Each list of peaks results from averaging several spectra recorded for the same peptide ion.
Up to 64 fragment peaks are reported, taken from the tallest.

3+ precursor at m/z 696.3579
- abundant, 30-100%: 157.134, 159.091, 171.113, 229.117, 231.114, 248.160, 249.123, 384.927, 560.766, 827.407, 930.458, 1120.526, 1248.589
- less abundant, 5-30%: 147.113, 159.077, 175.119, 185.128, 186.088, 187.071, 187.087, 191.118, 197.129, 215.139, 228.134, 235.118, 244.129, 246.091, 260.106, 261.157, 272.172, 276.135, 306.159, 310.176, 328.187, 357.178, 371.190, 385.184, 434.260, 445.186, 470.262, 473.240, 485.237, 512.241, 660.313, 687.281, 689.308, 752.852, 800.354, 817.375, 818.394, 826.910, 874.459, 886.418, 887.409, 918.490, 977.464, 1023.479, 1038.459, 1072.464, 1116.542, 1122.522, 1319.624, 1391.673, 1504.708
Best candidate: VAIDAINAAGAPHC(cam)F(diox)LSVTK, probability 0.99
Calculated monoisotopic mass: 2086.0517 Da
Protein: Phospho-2-dehydro-3-deoxyheptonate aldolase, Phe-sensitive (aroG, P0AB91)
Fragment assignments:
y1 147.113
b2 171.113
y2 248.160
internal-AIDA 371.190
y4 434.260
b5 470.262
y8^2+ 512.241
y9^2+ 560.766
y12^2+ 660.313
internal-PHC(cam)F(diox)L 687.281
y14^2+ 752.852
b16-18^2+ 818.394
b16^2+ 827.407
y7 886.418
y7 M+1 887.409
y8 1023.479
y9 1120.526
y11 1248.589
y12 1319.624
y14 1504.708

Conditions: Origin (species): Escherichia coli. Fragmentation: HCD.